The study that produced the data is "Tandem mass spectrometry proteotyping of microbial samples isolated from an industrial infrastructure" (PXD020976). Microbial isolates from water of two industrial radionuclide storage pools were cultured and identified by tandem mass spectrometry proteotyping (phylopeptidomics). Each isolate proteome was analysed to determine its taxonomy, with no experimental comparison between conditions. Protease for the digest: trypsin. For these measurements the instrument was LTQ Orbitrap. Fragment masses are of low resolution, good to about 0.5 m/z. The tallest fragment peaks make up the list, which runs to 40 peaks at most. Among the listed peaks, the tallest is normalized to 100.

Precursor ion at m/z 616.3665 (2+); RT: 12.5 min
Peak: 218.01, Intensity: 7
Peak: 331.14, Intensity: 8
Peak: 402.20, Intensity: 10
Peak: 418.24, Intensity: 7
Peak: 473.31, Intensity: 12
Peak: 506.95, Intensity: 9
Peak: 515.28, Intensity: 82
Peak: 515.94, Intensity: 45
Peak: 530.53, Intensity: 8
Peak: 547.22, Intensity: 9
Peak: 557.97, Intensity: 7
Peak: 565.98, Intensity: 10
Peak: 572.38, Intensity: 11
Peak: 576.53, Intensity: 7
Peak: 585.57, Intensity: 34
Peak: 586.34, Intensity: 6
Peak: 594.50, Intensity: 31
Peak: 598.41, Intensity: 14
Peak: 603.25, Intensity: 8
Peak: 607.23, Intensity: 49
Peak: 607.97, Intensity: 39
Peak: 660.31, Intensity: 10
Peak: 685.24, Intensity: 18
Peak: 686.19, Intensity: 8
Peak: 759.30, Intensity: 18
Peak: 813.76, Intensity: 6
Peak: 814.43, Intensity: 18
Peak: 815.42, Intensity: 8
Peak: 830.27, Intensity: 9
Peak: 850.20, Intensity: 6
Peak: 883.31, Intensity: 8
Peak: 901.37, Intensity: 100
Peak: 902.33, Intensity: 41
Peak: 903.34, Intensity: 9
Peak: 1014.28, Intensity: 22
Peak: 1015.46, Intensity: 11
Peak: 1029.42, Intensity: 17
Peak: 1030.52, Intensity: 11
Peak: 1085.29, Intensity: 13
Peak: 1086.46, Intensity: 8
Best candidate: TTKSELVAAIAK - very high, 99%
Mods: none | Formula: C54H98N14O18 | Precursor error: +0.1 ppm | Protein: DNA-binding protein (hupB_1, A0A1C0XDT8) | Neutral mass: 1230.718 Da | Residues whose order the peaks leave open: A9-I10
Fragment assignments:
y9	901.37
y10^2	515.28
precursor-H2O^2	607.23
y9 13C	902.33
b10	1014.28
y8	814.43
y7	685.24
b7	759.30
y10	1029.42
b11	1085.29
y5	473.31
b10 13C	1015.46
y6	572.38
y10 13C	1030.52
b6	660.31
y11^2	565.98
y4	402.20
b5	547.22
b8	830.27
b11 13C	1086.46
b9-H2O or y9-H2O	883.31
y3 or b3	331.14
y8 13C	815.42
y7 13C	686.19
b4	418.24
y2	218.01